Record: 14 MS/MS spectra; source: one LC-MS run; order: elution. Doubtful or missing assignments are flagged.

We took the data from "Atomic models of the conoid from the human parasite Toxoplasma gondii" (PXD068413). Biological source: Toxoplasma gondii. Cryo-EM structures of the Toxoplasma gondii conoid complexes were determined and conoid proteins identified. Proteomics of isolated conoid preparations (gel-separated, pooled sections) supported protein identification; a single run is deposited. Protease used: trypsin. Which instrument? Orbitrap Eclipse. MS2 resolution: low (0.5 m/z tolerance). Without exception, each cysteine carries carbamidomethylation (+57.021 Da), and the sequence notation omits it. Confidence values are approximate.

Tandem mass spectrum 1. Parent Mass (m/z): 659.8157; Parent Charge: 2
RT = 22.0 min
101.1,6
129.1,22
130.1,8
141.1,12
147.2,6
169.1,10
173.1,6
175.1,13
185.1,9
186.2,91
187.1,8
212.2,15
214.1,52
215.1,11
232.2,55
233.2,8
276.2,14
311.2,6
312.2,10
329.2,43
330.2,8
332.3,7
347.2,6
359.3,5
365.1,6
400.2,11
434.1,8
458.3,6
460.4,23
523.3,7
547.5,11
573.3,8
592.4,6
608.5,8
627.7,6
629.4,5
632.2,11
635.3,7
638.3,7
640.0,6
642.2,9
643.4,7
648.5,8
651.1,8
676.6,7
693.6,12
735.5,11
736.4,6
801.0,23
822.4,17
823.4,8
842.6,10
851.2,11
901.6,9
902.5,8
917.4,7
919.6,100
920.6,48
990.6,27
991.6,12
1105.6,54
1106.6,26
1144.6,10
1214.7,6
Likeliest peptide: NVDAPSSTISN(deam)GR [99%]
Peaks accounted for: 175.1: y1, 232.2: y2, 347.2: y3, 434.1: y4, 547.5: y5, 648.5: y6, 735.5: y7, 822.4: y8, 919.6: y9, 460.4: y9(2+), 990.6: y10, 1105.6: y11, 214.1: b2, 329.2: b3, 400.2: b4, 1144.6: b12, 359.3: y7-18(2+), 901.6: y9-18, 311.2: b3-18, 312.2: b3-17, 186.2: a2, 736.4: y7+i, 823.4: y8+i, 920.6: y9+i, 991.6: y10+i, 1106.6: y11+i

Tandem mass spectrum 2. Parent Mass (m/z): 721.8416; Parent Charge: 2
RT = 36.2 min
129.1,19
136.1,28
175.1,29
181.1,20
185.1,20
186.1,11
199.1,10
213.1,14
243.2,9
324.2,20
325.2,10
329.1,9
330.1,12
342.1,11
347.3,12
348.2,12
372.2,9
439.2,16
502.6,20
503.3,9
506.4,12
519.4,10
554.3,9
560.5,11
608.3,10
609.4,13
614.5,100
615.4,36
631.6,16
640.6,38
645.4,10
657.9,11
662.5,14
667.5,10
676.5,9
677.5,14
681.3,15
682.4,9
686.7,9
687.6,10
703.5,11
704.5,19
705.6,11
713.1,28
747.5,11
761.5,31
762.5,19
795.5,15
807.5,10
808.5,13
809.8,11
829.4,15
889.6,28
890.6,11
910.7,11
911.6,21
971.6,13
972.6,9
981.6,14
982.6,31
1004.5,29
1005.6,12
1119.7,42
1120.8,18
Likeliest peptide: YCN(deam)DKFPGTIAR [98%]
Peaks accounted for: 175.1: y1, 614.5: y6, 761.5: y7, 889.6: y8, 1004.5: y9, 1119.7: y10, 560.5: y10(2+), 640.6: y11(2+), 324.2: b2, 439.2: b3, 554.3: b4, 682.4: b5, 829.4: b6, 713.1: precursor-18(2+), 615.4: y6+i, 762.5: y7+i, 890.6: y8+i, 1005.6: y9+i, 1120.8: y10+i

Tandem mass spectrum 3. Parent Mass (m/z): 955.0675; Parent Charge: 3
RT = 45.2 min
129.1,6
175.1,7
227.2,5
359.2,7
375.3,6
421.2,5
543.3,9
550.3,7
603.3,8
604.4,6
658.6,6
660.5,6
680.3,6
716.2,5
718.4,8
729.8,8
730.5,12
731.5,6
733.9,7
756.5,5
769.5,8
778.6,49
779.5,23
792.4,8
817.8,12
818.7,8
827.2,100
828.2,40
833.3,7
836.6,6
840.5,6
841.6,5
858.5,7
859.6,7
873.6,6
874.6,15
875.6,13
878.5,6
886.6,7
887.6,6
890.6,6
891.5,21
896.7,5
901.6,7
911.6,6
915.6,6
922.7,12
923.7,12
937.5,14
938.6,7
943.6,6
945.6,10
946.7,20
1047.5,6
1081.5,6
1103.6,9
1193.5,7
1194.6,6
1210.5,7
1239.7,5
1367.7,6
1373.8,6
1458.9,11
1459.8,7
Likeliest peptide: SDSM(ox)ENSENAEPPPEEGTAGVDVEAER isolated at M+1 [99%]
Peaks accounted for: 375.3: y3, 603.3: y5, 718.4: y6, 817.8: y7, 874.6: y8, 945.6: y9, 1103.6: y11, 1458.9: y14, 729.8: y14(2+), 778.6: y15(2+), 827.2: y16(2+), 891.5: y17(2+), 680.3: b6, 1081.5: b10, 1210.5: b11, 769.5: y15-18(2+), 878.5: b8-18, 1193.5: b11-17, 818.7: y7+i, 1194.6: b11-17+i, 1459.8: y14+i

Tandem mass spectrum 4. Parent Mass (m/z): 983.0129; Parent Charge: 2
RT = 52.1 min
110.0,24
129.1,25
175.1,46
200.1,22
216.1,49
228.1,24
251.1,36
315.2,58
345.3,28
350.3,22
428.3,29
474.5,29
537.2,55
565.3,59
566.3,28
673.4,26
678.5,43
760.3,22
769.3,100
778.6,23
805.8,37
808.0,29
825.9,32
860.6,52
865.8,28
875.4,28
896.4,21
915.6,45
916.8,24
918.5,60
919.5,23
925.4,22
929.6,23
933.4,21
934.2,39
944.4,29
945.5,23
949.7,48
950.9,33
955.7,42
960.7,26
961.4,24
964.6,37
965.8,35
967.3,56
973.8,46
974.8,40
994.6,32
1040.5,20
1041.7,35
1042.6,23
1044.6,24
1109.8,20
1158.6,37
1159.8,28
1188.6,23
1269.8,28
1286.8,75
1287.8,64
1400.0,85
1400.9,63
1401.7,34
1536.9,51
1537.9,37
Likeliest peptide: SQVLHLQNEELQAEVAR isolated at M+1 [85%]; SQVLHLQ(deam)NEELQAEVAR [5%]; SQVLHLQN(deam)EELQAEVAR [5%]
Peaks accounted for for the first candidate: 175.1: y1, 345.3: y3, 474.5: y4, 673.4: y6, 915.6: y8, 1044.6: y9, 1158.6: y10, 1286.8: y11, 1400.0: y12, 1536.9: y13, 769.3: y13(2+), 875.4: y15(2+), 216.1: b2, 315.2: b3, 428.3: b4, 565.3: b5, 678.5: b6, 228.1: y2-18, 1269.8: y11-17, 778.6: a7, 973.8: precursor-18(2+), 566.3: b5+i, 1287.8: y11+i, 1400.9: y12+i, 1537.9: y13+i

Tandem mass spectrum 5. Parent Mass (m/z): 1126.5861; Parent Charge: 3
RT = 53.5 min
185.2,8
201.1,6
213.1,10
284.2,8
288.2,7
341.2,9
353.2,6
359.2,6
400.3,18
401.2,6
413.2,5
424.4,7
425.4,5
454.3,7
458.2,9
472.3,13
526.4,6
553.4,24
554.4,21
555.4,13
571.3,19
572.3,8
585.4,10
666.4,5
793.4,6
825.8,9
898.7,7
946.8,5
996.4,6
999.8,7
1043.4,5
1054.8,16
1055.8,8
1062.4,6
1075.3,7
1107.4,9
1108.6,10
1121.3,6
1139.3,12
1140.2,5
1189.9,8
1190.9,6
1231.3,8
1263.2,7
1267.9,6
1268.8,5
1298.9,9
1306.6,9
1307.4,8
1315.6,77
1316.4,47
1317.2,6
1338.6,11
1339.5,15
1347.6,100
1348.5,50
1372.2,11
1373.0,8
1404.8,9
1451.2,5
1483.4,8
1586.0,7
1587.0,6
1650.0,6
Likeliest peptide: LVAESALPAFTGASAVGGQPHM(ox)VDKVNQGKPAGR isolated at M+1 [80%]; LVAESALPAFTGASAVGGQ(deam)PHM(ox)VDKVNQGKPAGR [10%]
Peaks accounted for for the first candidate: 400.3: y4, 585.4: y6, 1054.8: y10, 946.8: y18(2+), 1075.3: y21(2+), 1139.3: y23(2+), 793.4: y24(3+), 1263.2: y25(2+), 1298.9: y26(2+), 1347.6: y27(2+), 213.1: b2, 284.2: b3, 413.2: b4, 571.3: b6, 1315.6: b14, 666.4: b7-18, 185.2: a2, 472.3: a5, 401.2: y4+i, 572.3: b6+i, 1055.8: y10+i

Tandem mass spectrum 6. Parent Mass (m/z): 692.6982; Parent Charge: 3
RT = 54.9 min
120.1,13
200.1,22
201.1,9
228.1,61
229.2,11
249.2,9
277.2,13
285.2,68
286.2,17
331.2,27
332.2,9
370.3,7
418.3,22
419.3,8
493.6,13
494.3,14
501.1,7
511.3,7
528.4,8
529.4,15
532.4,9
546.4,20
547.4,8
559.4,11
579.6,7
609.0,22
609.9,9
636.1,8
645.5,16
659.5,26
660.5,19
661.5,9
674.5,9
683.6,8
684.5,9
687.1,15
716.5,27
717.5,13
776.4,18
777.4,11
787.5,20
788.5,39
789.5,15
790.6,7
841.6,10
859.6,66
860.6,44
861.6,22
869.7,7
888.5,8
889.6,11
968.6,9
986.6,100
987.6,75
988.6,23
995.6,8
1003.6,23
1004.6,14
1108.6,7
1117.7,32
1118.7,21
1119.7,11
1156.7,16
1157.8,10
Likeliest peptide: FREVIAATDNVAEIQSPSK isolated at M+1 [99%]
Peaks accounted for: 331.2: y3, 418.3: y4, 546.4: y5, 659.5: y6, 788.5: y7, 859.6: y8, 532.4: b4, 645.5: b5, 716.5: b6, 787.5: b7, 888.5: b8, 1003.6: b9, 1117.7: b10, 559.4: b10(2+), 609.0: b11(2+), 529.4: y5-17, 120.1: imm F, 419.3: y4+i, 547.4: y5+i, 717.5: b6+i, 789.5: y7+i, 860.6: y8+i, 1004.6: b9+i, 1118.7: b10+i

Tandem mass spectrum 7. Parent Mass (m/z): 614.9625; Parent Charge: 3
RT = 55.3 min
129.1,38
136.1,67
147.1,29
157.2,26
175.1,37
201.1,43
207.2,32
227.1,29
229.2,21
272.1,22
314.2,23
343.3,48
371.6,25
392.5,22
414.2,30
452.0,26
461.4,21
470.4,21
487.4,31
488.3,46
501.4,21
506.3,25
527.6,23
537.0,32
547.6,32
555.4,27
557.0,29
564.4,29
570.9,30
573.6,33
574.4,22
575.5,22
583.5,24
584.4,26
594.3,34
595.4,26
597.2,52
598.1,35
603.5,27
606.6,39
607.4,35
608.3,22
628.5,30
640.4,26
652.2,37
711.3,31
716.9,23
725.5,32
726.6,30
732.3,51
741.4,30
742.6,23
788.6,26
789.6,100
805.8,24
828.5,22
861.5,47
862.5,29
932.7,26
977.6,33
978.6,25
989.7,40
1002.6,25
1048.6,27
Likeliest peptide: AIEQADLLQEEDESPR [90%]
Peaks accounted for: 175.1: y1, 488.3: y4, 732.3: y6, 861.5: y7, 314.2: b3, 628.5: b6, 741.4: b7, 157.2: a2 or y1-18, 862.5: y7+i

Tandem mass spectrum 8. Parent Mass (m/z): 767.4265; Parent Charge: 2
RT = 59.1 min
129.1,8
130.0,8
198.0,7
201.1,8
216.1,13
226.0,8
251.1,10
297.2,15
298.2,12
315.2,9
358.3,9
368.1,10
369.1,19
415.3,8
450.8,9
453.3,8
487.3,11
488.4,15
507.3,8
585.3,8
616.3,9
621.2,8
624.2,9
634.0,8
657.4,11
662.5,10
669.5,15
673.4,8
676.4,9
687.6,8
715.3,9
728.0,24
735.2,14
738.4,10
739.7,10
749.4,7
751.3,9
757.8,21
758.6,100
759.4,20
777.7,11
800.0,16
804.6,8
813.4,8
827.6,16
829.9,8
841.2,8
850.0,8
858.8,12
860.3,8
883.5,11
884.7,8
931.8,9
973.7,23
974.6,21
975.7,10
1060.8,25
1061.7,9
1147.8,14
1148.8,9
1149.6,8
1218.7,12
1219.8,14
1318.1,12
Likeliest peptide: QSVASSPFLEALRK isolated at M+1 [99%]
Peaks accounted for: 487.3: y4, 616.3: y5, 973.7: y8, 1060.8: y9, 1147.8: y10, 1218.7: y11, 1318.1: y12, 216.1: b2, 315.2: b3, 657.4: b7, 804.6: b8, 198.0: b2-18, 297.2: b3-18, 358.3: a4, 1061.7: y9+i, 1148.8: y10+i

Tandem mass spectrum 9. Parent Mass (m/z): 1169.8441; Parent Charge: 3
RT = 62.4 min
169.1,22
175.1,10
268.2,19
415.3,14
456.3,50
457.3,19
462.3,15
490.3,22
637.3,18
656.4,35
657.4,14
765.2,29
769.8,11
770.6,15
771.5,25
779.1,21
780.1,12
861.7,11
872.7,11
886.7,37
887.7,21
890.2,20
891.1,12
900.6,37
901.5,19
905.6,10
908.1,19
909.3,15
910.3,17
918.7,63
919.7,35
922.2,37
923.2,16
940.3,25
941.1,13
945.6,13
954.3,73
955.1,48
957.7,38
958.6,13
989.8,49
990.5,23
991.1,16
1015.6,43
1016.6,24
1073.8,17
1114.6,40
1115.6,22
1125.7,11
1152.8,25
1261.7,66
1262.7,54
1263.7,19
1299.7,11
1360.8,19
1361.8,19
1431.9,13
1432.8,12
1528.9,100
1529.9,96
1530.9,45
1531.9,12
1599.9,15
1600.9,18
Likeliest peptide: QGTGYM(ox)VGHHTMSSTMGGAAPAVFVDEDAEPSPR isolated at M+1 [80%]; QGTGYMVGHHTM(ox)SSTMGGAAPAVFVDEDAEPSPR isolated at M+1 [5%]
Peaks accounted for for the first candidate: 175.1: y1, 456.3: y4, 656.4: y6, 771.5: y7, 900.6: y8, 1015.6: y9, 1114.6: y10, 1261.7: y11, 1360.8: y12, 1431.9: y13, 1528.9: y14, 765.2: y14(2+), 1599.9: y15, 954.3: b19(2+), 989.8: b20(2+), 1152.8: y23-18(2+), 169.1: b2-17, 490.3: b5-17, 1299.7: b12-17, 918.7: b18(2+) or y27(3+), 457.3: y4+i, 657.4: y6+i, 901.5: y8+i, 1016.6: y9+i, 1115.6: y10+i, 1262.7: y11+i, 1361.8: y12+i, 1432.8: y13+i, 1529.9: y14+i, 1600.9: y15+i

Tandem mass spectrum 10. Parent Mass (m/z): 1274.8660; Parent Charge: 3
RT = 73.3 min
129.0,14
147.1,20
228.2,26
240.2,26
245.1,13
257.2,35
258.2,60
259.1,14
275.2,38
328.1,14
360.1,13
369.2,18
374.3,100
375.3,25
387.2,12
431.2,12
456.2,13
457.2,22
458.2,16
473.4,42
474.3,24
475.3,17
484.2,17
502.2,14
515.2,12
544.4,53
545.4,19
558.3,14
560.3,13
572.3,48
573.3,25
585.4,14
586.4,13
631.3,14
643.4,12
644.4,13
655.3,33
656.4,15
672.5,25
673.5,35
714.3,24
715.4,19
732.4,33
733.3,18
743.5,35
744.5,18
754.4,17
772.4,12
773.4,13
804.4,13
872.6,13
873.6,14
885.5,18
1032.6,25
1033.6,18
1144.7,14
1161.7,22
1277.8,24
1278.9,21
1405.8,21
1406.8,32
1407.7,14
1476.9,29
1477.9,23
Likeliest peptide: AADDEETPDDEDTVLSEQEQEAEDECEAQAVVQK [90%]
Peaks accounted for: 147.1: y1, 275.2: y2, 374.3: y3, 473.4: y4, 544.4: y5, 672.5: y6, 743.5: y7, 872.6: y8, 1032.6: y9, 1161.7: y10, 1405.8: y12, 258.2: b3, 502.2: b5, 631.3: b6, 732.4: b7, 257.2: y2-18, 240.2: b3-18, 484.2: b5-18, 714.3: b7-18, 375.3: y3+i, 545.4: y5+i, 733.3: b7+i, 744.5: y7+i, 1033.6: y9+i

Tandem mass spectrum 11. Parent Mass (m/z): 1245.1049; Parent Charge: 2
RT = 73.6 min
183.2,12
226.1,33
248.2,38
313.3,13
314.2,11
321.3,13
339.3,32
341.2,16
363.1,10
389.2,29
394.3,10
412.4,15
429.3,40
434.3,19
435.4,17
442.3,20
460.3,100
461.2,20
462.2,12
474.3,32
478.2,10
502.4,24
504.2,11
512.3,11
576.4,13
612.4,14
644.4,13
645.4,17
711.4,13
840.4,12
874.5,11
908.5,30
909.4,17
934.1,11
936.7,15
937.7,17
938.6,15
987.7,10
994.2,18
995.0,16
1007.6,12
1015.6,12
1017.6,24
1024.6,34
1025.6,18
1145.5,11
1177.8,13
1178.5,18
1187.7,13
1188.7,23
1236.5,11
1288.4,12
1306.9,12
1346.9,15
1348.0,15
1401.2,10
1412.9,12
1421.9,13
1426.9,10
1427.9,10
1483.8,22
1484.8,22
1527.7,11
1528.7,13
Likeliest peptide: LPQYPAATYPQNHVFWDPDTK isolated at M+1 [98%]
Peaks accounted for: 248.2: y2, 363.1: y3, 460.3: y4, 908.5: y7, 1007.6: y8, 1483.8: y12, 874.5: y14(2+), 994.2: y17(2+), 339.3: b3, 502.4: b4, 442.3: y4-18, 321.3: b3-18, 183.2: a2, 474.3: a4, 461.2: y4+i, 909.4: y7+i, 1484.8: y12+i

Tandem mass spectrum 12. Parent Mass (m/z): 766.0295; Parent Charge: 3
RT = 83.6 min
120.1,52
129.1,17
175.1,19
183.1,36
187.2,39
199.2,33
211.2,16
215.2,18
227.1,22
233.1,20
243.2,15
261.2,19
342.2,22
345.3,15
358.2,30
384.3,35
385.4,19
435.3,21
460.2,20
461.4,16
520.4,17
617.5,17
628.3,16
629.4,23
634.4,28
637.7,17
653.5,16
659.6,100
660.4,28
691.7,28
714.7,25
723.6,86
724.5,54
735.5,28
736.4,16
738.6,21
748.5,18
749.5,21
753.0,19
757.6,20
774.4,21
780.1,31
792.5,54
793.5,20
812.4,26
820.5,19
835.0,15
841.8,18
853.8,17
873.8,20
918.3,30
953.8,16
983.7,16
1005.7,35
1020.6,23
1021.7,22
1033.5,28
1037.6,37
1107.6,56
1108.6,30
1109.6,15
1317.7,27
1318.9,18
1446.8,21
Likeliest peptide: EGGFSLFLPDTVN(deam)AAM(ox)GHPYR [98%]
Peaks accounted for: 175.1: y1, 435.3: y3, 629.4: y5, 918.3: y8, 1033.5: y9, 617.5: y11(2+), 723.6: y13(2+), 780.1: y14(2+), 520.4: y14(3+), 853.8: y15(2+), 953.8: y17(2+), 187.2: b2, 738.6: b7, 460.2: b5-18 or y8(2+), 120.1: imm F

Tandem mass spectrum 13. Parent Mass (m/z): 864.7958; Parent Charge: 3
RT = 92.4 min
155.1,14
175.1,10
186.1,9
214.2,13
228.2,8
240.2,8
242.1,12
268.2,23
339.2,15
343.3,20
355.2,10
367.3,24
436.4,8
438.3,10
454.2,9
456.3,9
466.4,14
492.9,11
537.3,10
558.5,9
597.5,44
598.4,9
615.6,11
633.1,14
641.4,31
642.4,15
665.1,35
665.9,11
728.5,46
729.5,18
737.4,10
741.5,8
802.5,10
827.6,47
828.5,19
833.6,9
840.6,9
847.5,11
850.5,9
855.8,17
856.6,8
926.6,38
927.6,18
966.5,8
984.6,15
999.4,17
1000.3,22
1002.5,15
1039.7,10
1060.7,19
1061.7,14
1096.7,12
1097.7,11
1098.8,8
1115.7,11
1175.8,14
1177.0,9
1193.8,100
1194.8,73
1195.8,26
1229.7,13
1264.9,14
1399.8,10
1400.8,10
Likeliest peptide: N(deam)SASQGQQSLLNVAPGIVVSGQLPAR [50%]; NSASQGQQ(deam)SLLNVAPGIVVSGQLPAR [15%]; NSASQ(deam)GQQSLLNVAPGIVVSGQLPAR [15%]; NSASQGQ(deam)QSLLNVAPGIVVSGQLPAR [10%]
Peaks accounted for for the first candidate: 175.1: y1, 343.3: y3, 456.3: y4, 641.4: y6, 728.5: y7, 827.6: y8, 926.6: y9, 1039.7: y10, 1096.7: y11, 1193.8: y12, 597.5: y12(2+), 1264.9: y13, 633.1: y13(2+), 802.5: b8, 1002.5: b10, 1115.7: b11, 1229.7: b12, 665.1: b13(2+), 1399.8: b14, 228.2: y2-18, 438.3: y4-18, 1175.8: y12-18, 186.1: b2-17, 984.6: b10-18, 642.4: y6+i, 729.5: y7+i, 828.5: y8+i, 927.6: y9+i, 1177.0: y12-18+i, 1194.8: y12+i, 1400.8: b14+i

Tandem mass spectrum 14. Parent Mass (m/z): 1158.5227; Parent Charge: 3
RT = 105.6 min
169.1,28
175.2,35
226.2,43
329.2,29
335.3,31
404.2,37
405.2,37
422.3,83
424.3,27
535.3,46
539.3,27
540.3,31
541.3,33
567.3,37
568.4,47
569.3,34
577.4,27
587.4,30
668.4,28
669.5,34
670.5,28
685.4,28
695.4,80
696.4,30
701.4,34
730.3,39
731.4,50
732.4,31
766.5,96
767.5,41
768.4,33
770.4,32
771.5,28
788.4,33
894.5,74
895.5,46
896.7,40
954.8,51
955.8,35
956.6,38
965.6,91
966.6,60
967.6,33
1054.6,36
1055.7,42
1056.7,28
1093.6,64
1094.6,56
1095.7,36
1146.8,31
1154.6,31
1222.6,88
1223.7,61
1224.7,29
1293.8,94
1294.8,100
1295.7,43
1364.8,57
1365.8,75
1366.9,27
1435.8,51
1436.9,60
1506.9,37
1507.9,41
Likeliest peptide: N(deam)AM(ox)AYYGPAVVNADGEVDIAAAAEQAQACLSCR [55%]; NAM(ox)AYYGPAVVNADGEVDIAAAAEQAQACLSCR isolated at M+1 [20%]; NAM(ox)AYYGPAVVN(deam)ADGEVDIAAAAEQAQACLSCR [5%]
Peaks accounted for for the first candidate: 175.2: y1, 335.3: y2, 422.3: y3, 535.3: y4, 695.4: y5, 766.5: y6, 894.5: y7, 965.6: y8, 1093.6: y9, 1222.6: y10, 1293.8: y11, 1364.8: y12, 1435.8: y13, 1506.9: y14, 405.2: b4, 568.4: b5, 731.4: b6, 788.4: b7, 1154.6: b11, 169.1: b2-18, 770.4: b7-18, 1055.7: b21(2+) or b10, 696.4: y5+i, 732.4: b6+i, 767.5: y6+i, 895.5: y7+i, 966.6: y8+i, 1223.7: y10+i, 1507.9: y14+i